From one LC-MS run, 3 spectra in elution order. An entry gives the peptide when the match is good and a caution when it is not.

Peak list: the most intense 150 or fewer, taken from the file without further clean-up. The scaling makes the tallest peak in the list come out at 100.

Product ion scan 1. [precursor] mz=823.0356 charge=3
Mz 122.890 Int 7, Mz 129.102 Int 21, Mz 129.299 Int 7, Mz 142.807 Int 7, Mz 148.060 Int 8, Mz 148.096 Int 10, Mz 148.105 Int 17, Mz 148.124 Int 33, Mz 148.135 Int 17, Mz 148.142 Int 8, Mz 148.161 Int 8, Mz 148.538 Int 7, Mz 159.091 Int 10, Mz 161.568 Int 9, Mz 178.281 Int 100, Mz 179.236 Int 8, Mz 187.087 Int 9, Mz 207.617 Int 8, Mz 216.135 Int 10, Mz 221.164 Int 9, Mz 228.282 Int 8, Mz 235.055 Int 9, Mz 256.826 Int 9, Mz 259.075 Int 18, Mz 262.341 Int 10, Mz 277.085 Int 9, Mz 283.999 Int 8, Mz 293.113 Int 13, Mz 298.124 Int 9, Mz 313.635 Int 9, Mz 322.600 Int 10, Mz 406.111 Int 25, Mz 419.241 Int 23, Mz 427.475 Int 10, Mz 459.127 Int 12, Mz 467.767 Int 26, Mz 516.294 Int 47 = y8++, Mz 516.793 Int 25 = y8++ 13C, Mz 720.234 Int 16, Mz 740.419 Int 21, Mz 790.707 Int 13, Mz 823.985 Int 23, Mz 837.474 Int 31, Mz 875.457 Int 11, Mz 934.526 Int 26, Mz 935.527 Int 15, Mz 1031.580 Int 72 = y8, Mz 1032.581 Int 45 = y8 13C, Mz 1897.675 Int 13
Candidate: C(+57.02)NEC(+57.02)GNTFRHC(+57.02)SSLIYHRR [35%] or anything else [65%]

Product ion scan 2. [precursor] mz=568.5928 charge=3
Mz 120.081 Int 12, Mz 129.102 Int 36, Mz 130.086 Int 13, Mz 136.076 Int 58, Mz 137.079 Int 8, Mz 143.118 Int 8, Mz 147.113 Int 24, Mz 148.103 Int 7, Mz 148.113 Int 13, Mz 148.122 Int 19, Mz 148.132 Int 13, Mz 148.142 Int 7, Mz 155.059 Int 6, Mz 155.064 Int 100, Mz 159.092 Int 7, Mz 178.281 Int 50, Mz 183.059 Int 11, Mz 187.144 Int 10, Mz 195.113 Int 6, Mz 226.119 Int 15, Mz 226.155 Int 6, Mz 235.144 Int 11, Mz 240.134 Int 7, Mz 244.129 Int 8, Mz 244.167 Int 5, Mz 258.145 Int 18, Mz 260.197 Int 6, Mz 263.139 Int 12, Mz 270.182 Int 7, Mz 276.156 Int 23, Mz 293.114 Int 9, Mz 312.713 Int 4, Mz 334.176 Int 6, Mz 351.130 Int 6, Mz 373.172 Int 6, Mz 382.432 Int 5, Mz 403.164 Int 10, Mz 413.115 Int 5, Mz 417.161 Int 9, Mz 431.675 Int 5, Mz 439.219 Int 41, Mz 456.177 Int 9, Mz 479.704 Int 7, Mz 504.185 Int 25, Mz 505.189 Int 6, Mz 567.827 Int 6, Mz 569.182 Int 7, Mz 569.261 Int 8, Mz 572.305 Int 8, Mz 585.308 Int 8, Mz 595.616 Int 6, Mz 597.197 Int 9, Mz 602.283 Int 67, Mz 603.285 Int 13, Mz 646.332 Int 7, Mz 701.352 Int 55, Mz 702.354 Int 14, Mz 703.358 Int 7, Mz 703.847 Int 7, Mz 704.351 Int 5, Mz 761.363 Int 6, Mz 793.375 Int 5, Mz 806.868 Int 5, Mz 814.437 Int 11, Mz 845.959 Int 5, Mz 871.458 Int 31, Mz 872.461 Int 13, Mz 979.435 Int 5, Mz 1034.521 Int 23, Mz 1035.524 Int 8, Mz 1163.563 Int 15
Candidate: unknown

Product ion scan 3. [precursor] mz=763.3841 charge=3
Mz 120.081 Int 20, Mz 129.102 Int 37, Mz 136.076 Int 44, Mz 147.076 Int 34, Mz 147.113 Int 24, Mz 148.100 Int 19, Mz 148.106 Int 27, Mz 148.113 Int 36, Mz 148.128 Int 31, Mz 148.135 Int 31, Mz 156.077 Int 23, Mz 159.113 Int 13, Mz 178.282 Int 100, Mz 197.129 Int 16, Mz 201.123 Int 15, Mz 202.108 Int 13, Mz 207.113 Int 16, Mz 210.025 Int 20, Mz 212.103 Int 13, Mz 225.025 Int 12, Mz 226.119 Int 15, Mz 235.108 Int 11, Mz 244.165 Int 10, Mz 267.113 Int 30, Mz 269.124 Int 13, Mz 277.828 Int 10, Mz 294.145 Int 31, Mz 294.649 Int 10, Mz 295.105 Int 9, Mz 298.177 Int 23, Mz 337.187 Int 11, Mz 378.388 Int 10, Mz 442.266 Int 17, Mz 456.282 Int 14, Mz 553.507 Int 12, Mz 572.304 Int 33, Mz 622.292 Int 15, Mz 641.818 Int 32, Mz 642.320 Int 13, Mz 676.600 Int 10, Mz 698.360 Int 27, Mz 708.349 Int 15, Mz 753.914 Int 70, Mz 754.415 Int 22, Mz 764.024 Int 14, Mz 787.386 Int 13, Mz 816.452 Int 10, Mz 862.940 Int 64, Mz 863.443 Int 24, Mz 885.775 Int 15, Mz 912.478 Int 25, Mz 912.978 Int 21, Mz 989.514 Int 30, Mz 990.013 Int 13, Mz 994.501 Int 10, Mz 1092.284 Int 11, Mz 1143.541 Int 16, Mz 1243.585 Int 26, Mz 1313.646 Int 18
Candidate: no peptide assigned

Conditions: This sample is of Homo sapiens origin. The study maps where GTP-bound Rab5a binds the human VPS34 lipid kinase complex II, using a Rab5a mutant carrying the crosslinking unnatural amino acid BrCO6K at position 84. Purified VPS34 alone or complex II was incubated with Rab5a-GTP-BrCO6K. The crosslinked gel band near 126 kDa from each reaction was analysed by LC-MS/MS to identify crosslinked residues. Recombinant Rab5a(Q79L, S84BrCO6K)-GTP incubated with VPS34 or complex II; crosslinked product excised from SDS-PAGE gel (~126 kDa), in-gel digested; LC-MS/MS on Orbitrap Fusion Lumos for crosslink identification. The peptides come from proteins digested with trypsin. Data acquired on Orbitrap Fusion Lumos.